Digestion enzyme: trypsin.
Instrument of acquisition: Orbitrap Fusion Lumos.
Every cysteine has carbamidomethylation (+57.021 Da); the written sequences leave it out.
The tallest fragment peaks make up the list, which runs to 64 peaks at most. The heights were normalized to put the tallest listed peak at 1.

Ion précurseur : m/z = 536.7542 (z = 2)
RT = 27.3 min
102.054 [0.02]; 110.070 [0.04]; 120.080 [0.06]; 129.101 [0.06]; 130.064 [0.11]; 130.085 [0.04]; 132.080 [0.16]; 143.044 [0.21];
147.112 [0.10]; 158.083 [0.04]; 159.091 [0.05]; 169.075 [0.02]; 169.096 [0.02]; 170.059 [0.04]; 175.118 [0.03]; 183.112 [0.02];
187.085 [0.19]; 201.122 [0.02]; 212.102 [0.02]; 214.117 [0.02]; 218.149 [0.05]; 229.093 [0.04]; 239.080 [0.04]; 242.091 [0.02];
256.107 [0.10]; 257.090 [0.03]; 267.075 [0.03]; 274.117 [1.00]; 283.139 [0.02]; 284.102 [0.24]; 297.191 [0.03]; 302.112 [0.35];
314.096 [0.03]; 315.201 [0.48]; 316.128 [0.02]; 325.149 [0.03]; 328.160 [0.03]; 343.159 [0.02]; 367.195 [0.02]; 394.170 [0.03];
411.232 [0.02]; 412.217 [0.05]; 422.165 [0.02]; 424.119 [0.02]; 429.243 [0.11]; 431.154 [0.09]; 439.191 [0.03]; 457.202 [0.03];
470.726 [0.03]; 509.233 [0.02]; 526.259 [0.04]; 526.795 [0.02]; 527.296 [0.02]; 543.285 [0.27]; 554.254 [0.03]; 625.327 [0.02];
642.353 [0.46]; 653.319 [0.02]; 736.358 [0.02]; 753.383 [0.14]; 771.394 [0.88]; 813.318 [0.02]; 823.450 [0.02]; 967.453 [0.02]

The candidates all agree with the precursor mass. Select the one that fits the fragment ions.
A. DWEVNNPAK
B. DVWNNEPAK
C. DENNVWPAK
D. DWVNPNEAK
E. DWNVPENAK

DWEVNNPAK, option A. Matched b and y ion counts: 9 for A, 3 for B, 3 for C, 4 for D and 4 for E.

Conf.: 99%
Ions assigned: 147.112 = y1; 218.149 = y2; 315.201 = y3; 429.243 = y4; 543.285 = y5; 642.353 = y6; 771.394 = y7; 302.112 = b2; 431.154 = b3; 129.101 = y1-H2O; 130.085 = y1-NH3; 201.122 = y2-NH3; 297.191 = y3-H2O; 411.232 = y4-H2O; 412.217 = y4-NH3; 526.259 = y5-NH3; 625.327 = y6-NH3; 753.383 = y7-H2O; 470.726 = y8-NH3(2+); 284.102 = b2-H2O; 274.117 = a2; 169.096 = internal PA; 212.102 = internal NP; 214.117 = internal VN; 229.093 = internal NN; 283.139 = internal NPA; 316.128 = internal WE; 325.149 = internal EVN-H2O; 328.160 = internal VNN; 343.159 = internal EVN; 457.202 = internal EVNN; 102.054 = imm. E; 159.091 = imm. W